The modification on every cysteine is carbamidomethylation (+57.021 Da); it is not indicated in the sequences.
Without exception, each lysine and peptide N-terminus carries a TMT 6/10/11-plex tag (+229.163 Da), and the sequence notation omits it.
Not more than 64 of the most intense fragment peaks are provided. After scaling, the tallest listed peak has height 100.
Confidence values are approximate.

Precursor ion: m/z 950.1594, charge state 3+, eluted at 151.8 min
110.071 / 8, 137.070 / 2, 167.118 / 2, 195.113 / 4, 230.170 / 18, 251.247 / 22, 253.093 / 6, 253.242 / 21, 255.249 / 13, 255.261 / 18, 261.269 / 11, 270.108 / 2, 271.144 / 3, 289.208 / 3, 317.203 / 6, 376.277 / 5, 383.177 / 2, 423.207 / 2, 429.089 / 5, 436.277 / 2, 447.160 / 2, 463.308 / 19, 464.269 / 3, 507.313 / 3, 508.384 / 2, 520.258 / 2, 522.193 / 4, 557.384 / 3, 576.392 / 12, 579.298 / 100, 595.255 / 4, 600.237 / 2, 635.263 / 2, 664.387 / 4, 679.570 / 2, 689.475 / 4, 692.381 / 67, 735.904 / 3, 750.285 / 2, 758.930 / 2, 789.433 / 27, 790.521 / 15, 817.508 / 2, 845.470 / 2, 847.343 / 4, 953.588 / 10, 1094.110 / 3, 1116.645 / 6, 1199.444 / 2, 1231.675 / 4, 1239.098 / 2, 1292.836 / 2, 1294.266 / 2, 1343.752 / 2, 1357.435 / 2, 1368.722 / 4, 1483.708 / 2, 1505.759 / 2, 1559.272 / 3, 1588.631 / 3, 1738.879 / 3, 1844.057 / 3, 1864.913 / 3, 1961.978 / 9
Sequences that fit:
* SFDIPPPPMGPDHDYYTIISK | 0.99
Modifications: only the fixed ones | Calculated mass: 2847.4559 Da | Precursor error: +0.2 ppm | Share of listed intensity explained: 67% | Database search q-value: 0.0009 | Protein match: Phosphoglycerate mutase (A0A3Q2CZN2) | Observed mass: 2847.456 Da | Order taken from the database: P6-D12
What each peak is: y1+ (376.28), y2+ (463.31), y3+ (576.39), y4+ (689.48), y5+ (790.52), y6+ (953.59), y7+ (1116.65), y8+ (1231.68), y9+ (1368.72), b1+ (317.20), b2+ (464.27), b3+ (579.30), b4+ (692.38), b5+ (789.43), a1+ (289.21), a2+ (436.28), a4+ (664.39), int PP-CO (167.12), int PP (195.11), int DH (253.09), int GPD (270.11), int PPMG (383.18), int PPPM (423.21), int PPPPM (520.26), int PPMGPD (595.26), int PMGPDH (635.26), H immonium (110.07), cleaved tag (230.17)

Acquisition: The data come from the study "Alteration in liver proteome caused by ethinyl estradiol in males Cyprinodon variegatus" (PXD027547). Sample organism: Cyprinodon variegatus. Sample details: run type: fraction series; material: liver; sex: male; TMT mix: 5 ethinyl estradiol 100 ng/L pools and 5 solvent control (DMSO) pools; time: 7 days exposure. Digestion enzyme: trypsin. Run on LTQ Orbitrap Elite.